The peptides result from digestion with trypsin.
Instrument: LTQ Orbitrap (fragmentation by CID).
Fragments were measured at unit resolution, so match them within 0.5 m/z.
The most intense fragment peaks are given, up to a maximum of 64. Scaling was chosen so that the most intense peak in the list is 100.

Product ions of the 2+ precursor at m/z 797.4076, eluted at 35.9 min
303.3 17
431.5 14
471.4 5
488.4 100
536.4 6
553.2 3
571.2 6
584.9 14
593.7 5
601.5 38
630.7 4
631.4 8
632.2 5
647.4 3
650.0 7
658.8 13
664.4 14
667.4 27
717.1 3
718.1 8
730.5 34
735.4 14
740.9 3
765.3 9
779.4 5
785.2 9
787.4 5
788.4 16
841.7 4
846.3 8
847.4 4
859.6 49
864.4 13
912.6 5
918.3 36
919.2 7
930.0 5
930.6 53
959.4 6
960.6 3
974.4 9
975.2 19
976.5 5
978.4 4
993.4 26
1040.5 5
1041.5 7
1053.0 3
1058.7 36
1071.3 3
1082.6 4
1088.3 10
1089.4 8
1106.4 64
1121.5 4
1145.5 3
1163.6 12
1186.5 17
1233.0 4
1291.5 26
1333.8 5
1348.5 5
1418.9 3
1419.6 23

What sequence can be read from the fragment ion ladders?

Precursor neutral mass is 1592.801 Da (m/z 797.4076, charge state 2+).

y series, reading in from the C-terminus, initial value water plus a proton (19.018):
y 303.3: +284.3 = perhaps F + H, or H + M(+15.99), or K/Q + R (order unknown)
y 431.5: +128.2 = K/Q
y 488.4: +56.9 = G
y 601.5: +113.1 = L/I
y 730.5: +129.0 = E
y 859.6: +129.1 = E
y 930.6: +71.0 = A
y 1058.7: +128.1 = K/Q
y 1186.5: +127.8 = K/Q
y 1333.8: +147.3 = F
Last y -> MH+ (whole peptide): 260.0 = perhaps E + M, or F + L/I, or L/I + M(+15.99), or P + Y (order unknown)

The b ions, taken from the N-terminus, build up from a proton (1.007):
b 536.4: +535.4 = a gap that this step does not resolve
b 664.4: +128.0 = K/Q
b 735.4: +71.0 = A
b 864.4: +129.0 = E
b 993.4: +129.0 = E
b 1106.4: +113.0 = L/I
b 1163.6: +57.2 = G
b 1291.5: +127.9 = K/Q
b 1419.6: +128.1 = perhaps K/Q, or A + G (order unknown)
Interval from the last b ion to the full peptide (MH+ less H2O): 156.2 = R

Combined: [260.0 Da]F(K/Q)(K/Q)AEELG(K/Q)[128.1 Da]R. These steps give only the mass of each gap. I and L are not distinguished.

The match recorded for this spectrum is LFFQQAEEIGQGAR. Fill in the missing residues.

LF accounts for the 260.0 gap (calc. 260.152).
GA accounts for the 128.1 gap (calc. 128.059).
The peptide's calculated mass is 1592.795 Da.

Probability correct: 99%
Ion assignments: y3 = 303.3, y4 = 431.5, y5 = 488.4, y6 = 601.5, y7 = 730.5, y8 = 859.6, y9 = 930.6, y10 = 1058.7, y11 = 1186.5, y12 = 1333.8, y12^2 = 667.4, y13^2 = 740.9, b4 = 536.4, b5 = 664.4, b6 = 735.4, b7 = 864.4, b8 = 993.4, b9 = 1106.4, b10 = 1163.6, b11 = 1291.5, b13 = 1419.6, y5-NH3 = 471.4, y9-H2O = 912.6, y10-H2O = 1040.5, y10-NH3 = 1041.5, y11-H2O^2 = 584.9, b5-NH3 = 647.4, b8-NH3 = 976.5, b10-H2O = 1145.5, p-H2O^2 = 788.4